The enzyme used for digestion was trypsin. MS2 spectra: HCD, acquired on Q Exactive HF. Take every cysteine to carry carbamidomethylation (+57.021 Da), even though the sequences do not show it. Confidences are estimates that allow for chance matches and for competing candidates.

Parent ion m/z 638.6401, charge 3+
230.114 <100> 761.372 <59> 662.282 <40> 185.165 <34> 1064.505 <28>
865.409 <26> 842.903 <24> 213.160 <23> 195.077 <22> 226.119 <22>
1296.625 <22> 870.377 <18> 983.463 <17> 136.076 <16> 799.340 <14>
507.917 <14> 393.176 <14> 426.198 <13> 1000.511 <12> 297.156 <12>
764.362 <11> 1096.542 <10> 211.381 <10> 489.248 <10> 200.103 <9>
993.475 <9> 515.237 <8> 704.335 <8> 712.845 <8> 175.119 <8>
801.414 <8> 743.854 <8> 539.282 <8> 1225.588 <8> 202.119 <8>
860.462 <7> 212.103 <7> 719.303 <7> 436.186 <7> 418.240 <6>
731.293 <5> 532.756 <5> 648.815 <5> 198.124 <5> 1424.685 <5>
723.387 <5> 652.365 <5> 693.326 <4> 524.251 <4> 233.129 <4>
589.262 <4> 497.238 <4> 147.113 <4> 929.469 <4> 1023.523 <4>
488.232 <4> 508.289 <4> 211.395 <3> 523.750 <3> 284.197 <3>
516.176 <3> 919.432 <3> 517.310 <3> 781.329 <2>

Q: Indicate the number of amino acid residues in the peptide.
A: 16 residues long.

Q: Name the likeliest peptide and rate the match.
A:
1. TQYPQAEIIAHPECEK (near certain)

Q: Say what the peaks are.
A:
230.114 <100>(b2) 761.372 <59>(y13²⁺) 662.282 <40>(y5) 185.165 <34>(none) 1064.505 <28>(none)
865.409 <26>(none) 842.903 <24>(y14²⁺) 213.160 <23>(none) 195.077 <22>(none) 226.119 <22>(internal-PQ)
1296.625 <22>(y11) 870.377 <18>(y7) 983.463 <17>(y8) 136.076 <16>(imm Y) 799.340 <14>(y6)
507.917 <14>(y13³⁺) 393.176 <14>(b3) 426.198 <13>(internal-PQAE) 1000.511 <12>(none) 297.156 <12>(internal-PQA)
764.362 <11>(none) 1096.542 <10>(y9) 211.381 <10>(none) 489.248 <10>(none) 200.103 <9>(internal-QA)
993.475 <9>(none) 515.237 <8>(none) 704.335 <8>(y12-NH3²⁺) 712.845 <8>(y12²⁺) 175.119 <8>(none)
801.414 <8>(none) 743.854 <8>(none) 539.282 <8>(internal-PQAEI) 1225.588 <8>(y10) 202.119 <8>(a2)
860.462 <7>(none) 212.103 <7>(b2-H2O) 719.303 <7>(none) 436.186 <7>(y3) 418.240 <6>(none)
731.293 <5>(none) 532.756 <5>(none) 648.815 <5>(y11²⁺) 198.124 <5>(internal-PQ-CO) 1424.685 <5>(y12)
723.387 <5>(none) 652.365 <5>(internal-PQAEII) 693.326 <4>(none) 524.251 <4>(none) 233.129 <4>(none)
589.262 <4>(none) 497.238 <4>(none) 147.113 <4>(y1) 929.469 <4>(none) 1023.523 <4>(none)
488.232 <4>(none) 508.289 <4>(none) 211.395 <3>(none) 523.750 <3>(none) 284.197 <3>(none)
516.176 <3>(internal-PECE) 919.432 <3>(none) 517.310 <3>(none) 781.329 <2>(y6-H2O)
Probable co-eluting peptide: LVAQTAM[Oxidation]ELER, charge 2, m/z 638.83; its peaks: y1 175.12, b2 213.16, b3 284.20, y5 693.33, y6 764.36, y7 865.41, y9 1064.51